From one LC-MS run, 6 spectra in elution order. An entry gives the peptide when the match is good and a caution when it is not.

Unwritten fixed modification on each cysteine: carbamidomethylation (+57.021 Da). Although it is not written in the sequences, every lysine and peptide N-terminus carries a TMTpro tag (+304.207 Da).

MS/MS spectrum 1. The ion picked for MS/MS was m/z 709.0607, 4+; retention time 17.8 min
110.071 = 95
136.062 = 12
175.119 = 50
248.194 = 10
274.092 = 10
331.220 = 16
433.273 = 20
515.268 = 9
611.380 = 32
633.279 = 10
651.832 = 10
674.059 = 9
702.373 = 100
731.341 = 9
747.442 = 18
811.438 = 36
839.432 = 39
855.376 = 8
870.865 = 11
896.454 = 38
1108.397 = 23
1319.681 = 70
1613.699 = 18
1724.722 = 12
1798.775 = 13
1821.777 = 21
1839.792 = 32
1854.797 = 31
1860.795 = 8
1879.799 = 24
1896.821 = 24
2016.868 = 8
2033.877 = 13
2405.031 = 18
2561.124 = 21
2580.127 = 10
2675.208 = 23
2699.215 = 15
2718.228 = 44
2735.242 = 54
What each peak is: 110.07 is immonium H | 175.12 is y1 | 331.22 is y2 | 433.27 is b2 | 515.27 is y4-98 | 702.37 is b5 | 731.34 is y6-98 | 811.44 is a6 | 839.43 is b6 | 896.45 is b7 | 1613.70 is y15-98 | 1839.79 is y17-98 | 1896.82 is y18-98 | 2033.88 is y19-98 | 2405.03 is b22-98 | 2561.12 is b23-98
Possible sequences:
1) GAPGDHGPEGSGGERHSDTDS[Phospho]DRR [0.80]
Neutral mass: 2832.214 Da

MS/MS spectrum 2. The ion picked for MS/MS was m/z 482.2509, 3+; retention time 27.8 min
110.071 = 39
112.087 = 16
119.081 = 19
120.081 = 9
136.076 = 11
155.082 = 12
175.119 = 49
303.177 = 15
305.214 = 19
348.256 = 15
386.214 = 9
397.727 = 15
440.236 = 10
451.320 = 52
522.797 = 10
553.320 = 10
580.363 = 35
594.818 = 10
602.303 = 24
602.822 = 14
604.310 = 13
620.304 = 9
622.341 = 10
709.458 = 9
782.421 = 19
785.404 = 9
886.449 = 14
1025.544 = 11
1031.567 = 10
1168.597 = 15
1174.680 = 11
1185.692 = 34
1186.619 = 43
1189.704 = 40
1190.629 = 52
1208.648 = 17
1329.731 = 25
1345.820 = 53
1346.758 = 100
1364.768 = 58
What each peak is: 110.07 is immonium H | 112.09 is immonium R-17 | 136.08 is immonium Y | 175.12 is y1 | 303.18 is y2 | 305.21 is cleaved tag | 397.73 is b4-98^2 | 440.24 is y3 | 522.80 is b6-98^2 | 553.32 is y4 | 622.34 is y5-98 | 785.40 is y6-98 | 886.45 is y7-98
Possible sequences:
1) RTYS[Phospho]LHQR [0.99]
Matched intensity: 24%; Backbone bonds with an ion: 4 of 7; Protein's organism: Rattus norvegicus; Neutral mass: 1443.731 Da

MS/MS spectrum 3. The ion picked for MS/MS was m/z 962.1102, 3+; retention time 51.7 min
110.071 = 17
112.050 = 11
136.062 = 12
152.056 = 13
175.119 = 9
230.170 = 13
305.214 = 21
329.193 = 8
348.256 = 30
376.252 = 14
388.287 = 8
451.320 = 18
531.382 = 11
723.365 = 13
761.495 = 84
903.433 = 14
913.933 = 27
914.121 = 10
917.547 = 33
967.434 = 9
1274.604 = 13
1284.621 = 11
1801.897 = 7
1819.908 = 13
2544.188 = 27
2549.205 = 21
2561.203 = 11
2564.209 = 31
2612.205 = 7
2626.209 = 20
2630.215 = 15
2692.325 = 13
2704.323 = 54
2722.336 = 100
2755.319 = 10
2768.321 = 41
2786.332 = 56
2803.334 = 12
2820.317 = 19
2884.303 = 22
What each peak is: 305.21 is cleaved tag | 348.26 is a1 | 376.25 is b1 | 451.32 is y1 | 723.37 is b4 | 761.50 is y4 | 903.43 is b6-64 | 917.55 is y6-98 | 967.43 is b6 | 1819.91 is y15-98 | 2884.30 is prec
Possible sequences:
1) AM[Oxidation]AEEDNGSIGEETDSS[Phospho]PGRK [0.75]
2) AM[Oxidation]AEEDNGSIGEETDS[Phospho]SPGRK [0.10]
Neutral mass: 2883.309 Da

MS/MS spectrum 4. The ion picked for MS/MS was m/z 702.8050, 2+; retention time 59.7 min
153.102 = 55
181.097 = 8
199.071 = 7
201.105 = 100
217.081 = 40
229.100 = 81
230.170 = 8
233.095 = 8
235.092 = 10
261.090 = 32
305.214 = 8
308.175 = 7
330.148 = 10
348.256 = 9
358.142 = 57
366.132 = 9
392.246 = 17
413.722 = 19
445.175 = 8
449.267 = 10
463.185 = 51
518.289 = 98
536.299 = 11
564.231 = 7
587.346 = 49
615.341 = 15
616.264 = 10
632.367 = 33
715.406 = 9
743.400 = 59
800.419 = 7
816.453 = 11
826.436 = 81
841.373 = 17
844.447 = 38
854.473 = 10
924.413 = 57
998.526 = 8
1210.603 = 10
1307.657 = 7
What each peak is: 201.11 is PM-28 internal | 217.08 is y2-18 | 229.10 is PM internal | 233.10 is ME-28 internal | 235.09 is y2 | 261.09 is ME internal | 305.21 is cleaved tag | 330.15 is TPM internal | 358.14 is PME internal | 366.13 is y3 | 392.25 is b1 | 445.18 is y4-18 | 449.27 is b2 | 463.19 is y4 | 518.29 is b3-98 | 564.23 is y5 | 615.34 is b4-98 | 616.26 is b3 | 743.40 is b5-98 | 841.37 is b5 | 844.45 is b6-98 | 924.41 is b6-18
Possible sequences:
1) SGS[Phospho]PQTPMES [0.99]
Matched intensity: 68%; Backbone bonds with an ion: 7 of 9; Neutral mass: 1403.595 Da

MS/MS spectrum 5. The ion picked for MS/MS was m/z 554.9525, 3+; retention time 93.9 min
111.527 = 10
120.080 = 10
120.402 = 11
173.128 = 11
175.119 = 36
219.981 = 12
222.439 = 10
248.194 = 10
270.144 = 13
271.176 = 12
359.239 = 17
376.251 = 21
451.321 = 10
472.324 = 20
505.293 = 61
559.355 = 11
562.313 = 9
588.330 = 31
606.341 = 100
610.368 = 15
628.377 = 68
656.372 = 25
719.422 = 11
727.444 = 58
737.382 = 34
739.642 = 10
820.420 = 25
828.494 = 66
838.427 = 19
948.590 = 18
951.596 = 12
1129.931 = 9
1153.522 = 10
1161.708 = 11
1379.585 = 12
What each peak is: 175.12 is y1 | 271.18 is y2-17 | 359.24 is y3 | 376.25 is b1 | 472.32 is y4 | 505.29 is b2 | 559.36 is y5 | 588.33 is b3-18 | 606.34 is b3 | 628.38 is y6-98 | 727.44 is y7-98 | 737.38 is b4 | 820.42 is b5-18 | 828.49 is y8-98 | 838.43 is b5
Possible sequences:
1) AETMTVS[Phospho]SLAIR [0.95]
Matched intensity: 71%; Backbone bonds with an ion: 9 of 11; Protein's organism: Rattus norvegicus; Neutral mass: 1661.836 Da

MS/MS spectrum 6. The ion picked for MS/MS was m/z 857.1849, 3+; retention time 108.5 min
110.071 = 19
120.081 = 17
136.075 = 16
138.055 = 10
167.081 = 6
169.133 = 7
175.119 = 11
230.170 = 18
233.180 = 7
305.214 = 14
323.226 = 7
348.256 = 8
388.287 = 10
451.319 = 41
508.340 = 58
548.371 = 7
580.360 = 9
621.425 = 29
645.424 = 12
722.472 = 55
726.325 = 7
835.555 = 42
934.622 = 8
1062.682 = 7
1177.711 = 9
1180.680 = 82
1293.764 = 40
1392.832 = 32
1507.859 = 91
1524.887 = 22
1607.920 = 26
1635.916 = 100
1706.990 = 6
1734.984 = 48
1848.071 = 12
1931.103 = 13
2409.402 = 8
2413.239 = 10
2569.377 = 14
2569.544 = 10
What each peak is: 305.21 is cleaved tag | 451.32 is y1 | 508.34 is y2 | 621.43 is y3 | 722.47 is y4 | 835.56 is y5 | 934.62 is y6 | 1062.68 is y7 | 1177.71 is y8 | 1180.68 is b5 | 1293.76 is b6 | 1392.83 is b7 | 1507.86 is b8 | 1607.92 is a9 | 1635.92 is b9 | 1706.99 is a10 | 1734.98 is b10 | 1848.07 is b11 | 1931.10 is b12-18 | 2569.54 is prec
Possible sequences:
1) DKVNDIVDQVITIGK [0.99]
Matched intensity: 76%; Backbone bonds with an ion: 10 of 14; Protein's organism: Rattus norvegicus; Neutral mass: 2568.533 Da

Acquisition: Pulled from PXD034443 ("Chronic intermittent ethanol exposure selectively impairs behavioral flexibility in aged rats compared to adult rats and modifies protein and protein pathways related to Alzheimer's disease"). The biological source of the sample is Rattus norvegicus. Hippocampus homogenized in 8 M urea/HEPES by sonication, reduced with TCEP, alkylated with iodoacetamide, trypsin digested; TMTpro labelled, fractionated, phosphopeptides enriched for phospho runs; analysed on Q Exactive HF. Sample details: material: hippocampus; time: aged (70 weeks old at start); extract: phosphopeptide enrichment; tmt mix: ethanol gavage and water gavage rats; fraction: 11. Cleavage enzyme: trypsin. Which instrument? Q Exactive HF.